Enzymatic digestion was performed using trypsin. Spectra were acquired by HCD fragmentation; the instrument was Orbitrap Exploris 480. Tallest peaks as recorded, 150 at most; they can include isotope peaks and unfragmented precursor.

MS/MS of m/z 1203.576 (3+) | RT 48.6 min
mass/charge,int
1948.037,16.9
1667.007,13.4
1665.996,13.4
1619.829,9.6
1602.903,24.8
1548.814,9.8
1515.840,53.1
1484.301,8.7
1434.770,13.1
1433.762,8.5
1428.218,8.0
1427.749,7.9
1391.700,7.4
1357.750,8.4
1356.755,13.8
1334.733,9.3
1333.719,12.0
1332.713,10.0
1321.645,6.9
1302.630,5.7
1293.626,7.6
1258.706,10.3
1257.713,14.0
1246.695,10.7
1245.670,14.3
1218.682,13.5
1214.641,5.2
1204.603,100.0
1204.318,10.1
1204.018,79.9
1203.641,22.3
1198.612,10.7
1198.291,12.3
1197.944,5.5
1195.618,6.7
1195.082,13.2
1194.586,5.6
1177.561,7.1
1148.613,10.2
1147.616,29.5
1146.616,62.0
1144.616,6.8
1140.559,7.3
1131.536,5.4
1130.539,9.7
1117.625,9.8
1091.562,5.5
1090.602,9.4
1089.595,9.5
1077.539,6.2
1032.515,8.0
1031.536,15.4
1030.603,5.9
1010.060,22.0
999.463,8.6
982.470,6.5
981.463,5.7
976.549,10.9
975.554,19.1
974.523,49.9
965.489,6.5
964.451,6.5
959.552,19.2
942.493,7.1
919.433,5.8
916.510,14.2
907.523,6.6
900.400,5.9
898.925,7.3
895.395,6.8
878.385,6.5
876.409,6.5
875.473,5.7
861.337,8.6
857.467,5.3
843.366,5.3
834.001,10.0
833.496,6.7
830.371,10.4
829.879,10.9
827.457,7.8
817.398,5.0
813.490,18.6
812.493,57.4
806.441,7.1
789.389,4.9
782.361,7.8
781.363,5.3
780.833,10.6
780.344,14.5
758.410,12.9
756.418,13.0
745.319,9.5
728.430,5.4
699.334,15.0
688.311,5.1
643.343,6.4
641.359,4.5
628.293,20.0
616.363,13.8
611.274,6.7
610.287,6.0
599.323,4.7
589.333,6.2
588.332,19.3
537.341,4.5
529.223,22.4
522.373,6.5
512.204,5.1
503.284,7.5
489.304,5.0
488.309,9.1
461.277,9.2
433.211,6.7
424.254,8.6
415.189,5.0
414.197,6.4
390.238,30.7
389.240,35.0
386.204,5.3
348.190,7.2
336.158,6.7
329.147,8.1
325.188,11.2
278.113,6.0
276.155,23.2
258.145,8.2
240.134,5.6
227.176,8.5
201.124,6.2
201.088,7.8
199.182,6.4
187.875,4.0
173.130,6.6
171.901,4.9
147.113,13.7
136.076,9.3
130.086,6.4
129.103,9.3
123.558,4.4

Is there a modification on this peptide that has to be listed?
No, none to report.

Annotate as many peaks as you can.
* 129.103 = y1-H2O
* 130.086 = y1-NH3
* 136.076 = imm Y
* 147.113 = y1
* 201.088 = b2
* 258.145 = y2-H2O
* 276.155 = y2
* 325.188 = int. PVQ
* 329.147 = int. VND
* 386.204 = a4
* 389.240 = y3
* 414.197 = b4
* 424.254 = int. PVQV
* 488.309 = y4
* 512.204 = b5-NH3
* 529.223 = b5
* 537.341 = int. PVQVI
* 610.287 = b6-H2O
* 611.274 = b6-NH3
* 616.363 = y5
* 628.293 = b6
* 699.334 = b7
* 812.493 = y7
* 813.490 = y7 M+1
* 900.400 = b9
* 975.554 = y8
* 976.549 = y8 M+1
* 981.463 = b10-H2O
* 982.470 = b10-H2O M+1
* 999.463 = b10
* 1089.595 = y9
* 1090.602 = y9 M+1
* 1146.616 = y10
* 1147.616 = y10 M+1
* 1148.613 = y10 M+2
* 1245.670 = y11
* 1332.713 = y12
* 1333.719 = y12 M+1
* 1334.733 = y12 M+2
* 1433.762 = y13
* 1434.770 = y13 M+1
* 1619.829 = y15

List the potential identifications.
AEVNDVANSVMDGADAVMLSGETSVGNYPVQVIEK (0.99)

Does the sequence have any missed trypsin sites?
No, none.